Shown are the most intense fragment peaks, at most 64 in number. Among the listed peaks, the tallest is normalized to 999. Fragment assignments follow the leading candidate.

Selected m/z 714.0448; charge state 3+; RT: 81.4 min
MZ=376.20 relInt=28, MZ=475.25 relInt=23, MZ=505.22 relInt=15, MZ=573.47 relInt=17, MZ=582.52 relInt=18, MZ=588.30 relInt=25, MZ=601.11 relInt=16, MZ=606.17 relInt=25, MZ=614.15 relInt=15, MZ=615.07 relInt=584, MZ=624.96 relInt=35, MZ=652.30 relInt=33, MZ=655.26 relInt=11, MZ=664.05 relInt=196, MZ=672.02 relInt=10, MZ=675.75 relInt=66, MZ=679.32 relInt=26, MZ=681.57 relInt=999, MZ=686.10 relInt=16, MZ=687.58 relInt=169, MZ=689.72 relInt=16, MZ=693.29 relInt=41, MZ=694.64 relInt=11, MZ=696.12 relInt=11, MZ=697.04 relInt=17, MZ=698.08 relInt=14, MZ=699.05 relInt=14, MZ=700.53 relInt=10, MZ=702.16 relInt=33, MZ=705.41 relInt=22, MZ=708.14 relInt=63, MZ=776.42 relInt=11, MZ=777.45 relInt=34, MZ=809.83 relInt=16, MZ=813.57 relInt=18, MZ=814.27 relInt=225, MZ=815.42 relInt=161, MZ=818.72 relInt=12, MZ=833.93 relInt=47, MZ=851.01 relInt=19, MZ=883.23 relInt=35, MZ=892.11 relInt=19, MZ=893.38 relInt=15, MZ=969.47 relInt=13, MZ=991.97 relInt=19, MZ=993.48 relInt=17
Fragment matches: y1 (376.20) | y2 (475.25) | y3 (588.30) | y5 (814.27) | y8++ (624.96) | y11++ (777.45) | b9++ (664.05) | y10-H3PO4++ (693.29) | b9-H3PO4++ (615.07) | b13-H3PO4++ (833.93) | parent-H3PO4+++ (681.57) | parent-H2O+++ (708.14)
Proposed peptide: (+229.16)-NENASFPRT(+79.97)PELVK(+229.16)
P(correct): 98%
Other possibilities: none
Modifications: a TMT 6/10/11-plex tag on the N-terminus, phosphorylation on T9 and a TMT 6/10/11-plex tag on K14
Theoretical neutral mass: 2139.1131 Da
Error: -0.3 ppm
Explained intensity: 71%
Backbone bonds with an ion: 6 of 13
Neutral mass: 2139.113 Da
Order taken from the database: N1-N3, A4-F6, P7-T9, P10-E11

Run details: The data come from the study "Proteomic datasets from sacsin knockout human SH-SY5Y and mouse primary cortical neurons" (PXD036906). Source species: Mus musculus. Proteolysis was carried out with trypsin. Note that fragmentation was by CID. Fragment m/z values are accurate only to about 0.5.